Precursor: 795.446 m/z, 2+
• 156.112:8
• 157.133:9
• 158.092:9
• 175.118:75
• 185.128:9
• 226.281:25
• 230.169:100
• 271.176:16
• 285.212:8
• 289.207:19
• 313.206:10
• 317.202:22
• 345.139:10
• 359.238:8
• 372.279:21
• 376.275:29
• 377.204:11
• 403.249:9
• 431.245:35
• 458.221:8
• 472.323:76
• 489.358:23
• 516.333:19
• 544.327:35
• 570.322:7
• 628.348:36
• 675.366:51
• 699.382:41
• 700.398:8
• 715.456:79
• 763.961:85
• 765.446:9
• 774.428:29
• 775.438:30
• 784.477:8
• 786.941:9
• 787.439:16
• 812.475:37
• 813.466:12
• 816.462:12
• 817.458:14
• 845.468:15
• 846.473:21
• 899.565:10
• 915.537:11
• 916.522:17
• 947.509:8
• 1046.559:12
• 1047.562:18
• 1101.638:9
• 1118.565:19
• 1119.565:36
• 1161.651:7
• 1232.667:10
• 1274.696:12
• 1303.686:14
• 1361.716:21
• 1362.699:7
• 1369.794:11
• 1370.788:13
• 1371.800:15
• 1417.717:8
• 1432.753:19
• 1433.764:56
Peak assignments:
y1: 175.12
y3: 359.24
y4: 472.32
y8: 816.46
y9: 915.54
y10: 1046.56
b1: 317.20
b2: 431.25
b3: 544.33
b4: 675.37
b5: 774.43
b6: 845.47
b9: 1118.57
y1-NH3: 158.09
y2-NH3: 271.18
y5-NH3: 570.32
y12-H2O^2+: 628.35
a1: 289.21
a2: 403.25
a3: 516.33
p-NH3^2+: 786.94
ATGD internal: 345.14
tag ion: 230.17
p-NH3^2+ M+1: 787.44
First choice: (tmt)-SNLMVATGDLAIR
Reliability: 0.99
Elemental formula: C65[13C]4H121N18[15N]O21S; Intensity explained: 45%; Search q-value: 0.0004; Protein: Condensin complex subunit 1 (NCAPD2, Q15021); Precursor neutral mass: 1588.877 Da; Order taken from the database: T7-D9, A11-I12

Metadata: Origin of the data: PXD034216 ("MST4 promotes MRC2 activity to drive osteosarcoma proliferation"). Source organism: Homo sapiens. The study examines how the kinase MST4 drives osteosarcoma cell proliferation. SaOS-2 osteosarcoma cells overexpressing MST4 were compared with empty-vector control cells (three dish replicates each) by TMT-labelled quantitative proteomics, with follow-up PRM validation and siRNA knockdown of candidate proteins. Sample conditions: strain: SaOS-2; material: osteosarcoma cells; tmt mix: MST4 overexpression and empty vector control, three replicates each. Proteolysis was carried out with trypsin. Instrument: Orbitrap Fusion, HCD.